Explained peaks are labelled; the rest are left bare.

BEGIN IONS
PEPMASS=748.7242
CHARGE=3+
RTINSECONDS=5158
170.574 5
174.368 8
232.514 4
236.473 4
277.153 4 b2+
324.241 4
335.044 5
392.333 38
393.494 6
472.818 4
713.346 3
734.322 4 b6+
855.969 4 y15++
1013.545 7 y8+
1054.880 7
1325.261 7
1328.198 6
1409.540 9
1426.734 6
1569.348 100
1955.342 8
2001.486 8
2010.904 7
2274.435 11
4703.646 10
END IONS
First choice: IYC(cam)PAETAVLLASYQYLIR (0.60); alternatively another sequence or form (0.40)
Precursor neutral mass: 2243.151 Da

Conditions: The biological source of the sample is Schistosoma mansoni. The sample: material: esophageal fragment of adult worm; time: adult, 45 days after mouse infection. Protease for the digest: trypsin. Tandem mass spectra were obtained on Q Exactive HF.